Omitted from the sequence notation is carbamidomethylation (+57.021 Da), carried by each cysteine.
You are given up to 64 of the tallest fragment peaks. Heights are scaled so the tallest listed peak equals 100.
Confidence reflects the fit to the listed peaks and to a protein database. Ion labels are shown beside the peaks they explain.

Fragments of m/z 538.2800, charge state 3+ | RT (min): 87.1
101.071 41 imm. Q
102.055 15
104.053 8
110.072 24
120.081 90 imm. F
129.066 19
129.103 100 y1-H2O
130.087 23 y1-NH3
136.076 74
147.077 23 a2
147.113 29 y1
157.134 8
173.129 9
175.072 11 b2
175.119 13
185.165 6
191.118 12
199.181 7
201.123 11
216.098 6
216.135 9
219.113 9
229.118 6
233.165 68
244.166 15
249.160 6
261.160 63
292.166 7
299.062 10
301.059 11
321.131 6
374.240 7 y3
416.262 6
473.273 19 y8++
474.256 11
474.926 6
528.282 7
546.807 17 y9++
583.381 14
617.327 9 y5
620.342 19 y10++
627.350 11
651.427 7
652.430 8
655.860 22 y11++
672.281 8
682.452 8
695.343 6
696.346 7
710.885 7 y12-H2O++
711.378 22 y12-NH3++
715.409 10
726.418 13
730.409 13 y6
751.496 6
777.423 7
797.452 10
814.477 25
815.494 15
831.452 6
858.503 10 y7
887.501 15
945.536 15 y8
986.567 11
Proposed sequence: SSQAFFSKLQDQVK
Confidence: high, 90%
Alternatives: none
PTMs: none
Calculated mass: 1611.8257 Da
Protein: U3 small nucleolar ribonucleoprotein protein MPP10 (MPHOSPH10, O00566)
Order not shown by the fragments: Q10-D11, Q12-V13

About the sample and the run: Species: Homo sapiens. The sample: strain: K562; material: nuclear fraction; extract: total protein; method: nanoLC-MS/MS Q Exactive Plus, data-dependent. Proteolysis was carried out with trypsin. The data were collected using HCD fragmentation.